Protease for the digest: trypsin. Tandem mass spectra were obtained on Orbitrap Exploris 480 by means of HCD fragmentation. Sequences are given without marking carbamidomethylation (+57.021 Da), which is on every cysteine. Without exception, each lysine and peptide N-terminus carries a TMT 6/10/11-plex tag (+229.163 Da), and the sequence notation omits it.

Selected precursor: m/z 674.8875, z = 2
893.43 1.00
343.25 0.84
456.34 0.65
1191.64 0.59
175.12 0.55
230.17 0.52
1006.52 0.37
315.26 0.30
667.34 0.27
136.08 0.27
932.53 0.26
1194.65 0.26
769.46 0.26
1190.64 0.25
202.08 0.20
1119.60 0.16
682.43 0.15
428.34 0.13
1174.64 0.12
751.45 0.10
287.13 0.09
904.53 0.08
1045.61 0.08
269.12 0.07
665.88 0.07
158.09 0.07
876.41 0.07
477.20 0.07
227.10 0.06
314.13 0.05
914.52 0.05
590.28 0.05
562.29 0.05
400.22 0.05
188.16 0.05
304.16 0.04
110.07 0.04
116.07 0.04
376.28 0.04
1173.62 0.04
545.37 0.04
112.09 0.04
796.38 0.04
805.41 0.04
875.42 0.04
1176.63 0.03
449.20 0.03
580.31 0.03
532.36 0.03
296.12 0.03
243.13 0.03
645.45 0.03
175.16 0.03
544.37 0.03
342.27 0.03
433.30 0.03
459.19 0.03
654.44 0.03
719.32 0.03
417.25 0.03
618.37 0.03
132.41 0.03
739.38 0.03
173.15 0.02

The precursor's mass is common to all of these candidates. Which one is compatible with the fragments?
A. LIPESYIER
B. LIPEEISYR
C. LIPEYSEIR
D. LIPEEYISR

LIPESYIER, choice A. How many b and y ions does each candidate match? 14 for A, 9 for B, 11 for C and 9 for D.

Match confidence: 0.99
Peak assignments: y1 at 175.12, y2 at 304.16, y3 at 417.25, y4 at 580.31, y5 at 667.34, y6 at 796.38, y7 at 893.43, y8 at 1006.52, b1 at 343.25, b2 at 456.34, b4 at 682.43, b5 at 769.46, b6 at 932.53, b7 at 1045.61, y1-NH3 at 158.09, y2-NH3 at 287.13, y3-NH3 at 400.22, y7-H2O at 875.42, y7-NH3 at 876.41, b5-H2O at 751.45, b6-H2O at 914.52, a1 at 315.26, a2 at 428.34, a4 at 654.44, a6 at 904.53, precursor-H2O++ at 665.88, internal PE at 227.10, internal IE at 243.13, internal PES-H2O at 296.12, internal PES at 314.13, internal PESY at 477.20, internal PESYI at 590.28, internal PESYIE at 719.32, imm(R-NH3) at 112.09, imm(Y) at 136.08, whole tag at 230.17